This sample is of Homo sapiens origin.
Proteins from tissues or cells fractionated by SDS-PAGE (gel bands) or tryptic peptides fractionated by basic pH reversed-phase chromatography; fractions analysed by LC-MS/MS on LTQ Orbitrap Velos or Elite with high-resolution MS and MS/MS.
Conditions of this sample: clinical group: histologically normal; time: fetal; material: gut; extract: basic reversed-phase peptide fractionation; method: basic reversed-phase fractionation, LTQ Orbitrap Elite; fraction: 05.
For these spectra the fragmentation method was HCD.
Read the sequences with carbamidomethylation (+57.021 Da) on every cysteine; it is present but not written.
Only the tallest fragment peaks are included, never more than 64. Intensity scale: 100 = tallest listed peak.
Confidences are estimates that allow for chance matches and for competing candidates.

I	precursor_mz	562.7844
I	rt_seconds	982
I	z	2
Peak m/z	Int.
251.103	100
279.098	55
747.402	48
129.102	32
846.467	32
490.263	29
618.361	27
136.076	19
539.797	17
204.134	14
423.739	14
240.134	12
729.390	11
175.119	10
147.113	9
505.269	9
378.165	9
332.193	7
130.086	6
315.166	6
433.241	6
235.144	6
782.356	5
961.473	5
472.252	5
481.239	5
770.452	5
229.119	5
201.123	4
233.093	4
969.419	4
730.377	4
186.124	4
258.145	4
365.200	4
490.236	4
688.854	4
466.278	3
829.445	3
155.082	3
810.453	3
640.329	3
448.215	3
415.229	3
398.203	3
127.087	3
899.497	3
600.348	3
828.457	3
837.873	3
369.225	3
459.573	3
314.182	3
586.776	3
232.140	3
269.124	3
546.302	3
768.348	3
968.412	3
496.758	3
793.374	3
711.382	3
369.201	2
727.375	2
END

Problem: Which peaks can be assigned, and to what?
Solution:
147.113	y1 +K
204.134	y2 +G
332.193	y3 +Q
433.241	y4 +T
490.263	y5 +G
618.361	y6 +K
747.402	y7 +E
846.467	y8 +V
423.739	y8^2
505.269	y9^2 +Y
279.098	b2 +DY
378.165	b3 +V
793.374	b7
129.102	y1-H2O
130.086	y1-NH3
186.124	y2-H2O
314.182	y3-H2O
315.166	y3-NH3
415.229	y4-H2O
472.252	y5-H2O
600.348	y6-H2O
729.390	y7-H2O
730.377	y7-NH3
365.200	y7-H2O^2
828.457	y8-H2O
829.445	y8-NH3
496.758	y9-NH3^2
251.103	a2
201.123	int. VE-CO
229.119	int. VE
240.134	int. EK-H2O
258.145	int. EK
136.076	imm(Y)

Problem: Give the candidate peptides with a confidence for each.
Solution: DYVEKGTQGK, almost certain, 99%

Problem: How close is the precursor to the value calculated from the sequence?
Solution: The calculated m/z is 562.7828, so the error is +2.9 ppm.

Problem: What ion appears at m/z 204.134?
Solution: You are looking at y2 at m/z 204.134, which corresponds to the last 2 residues (GK), charge 1+.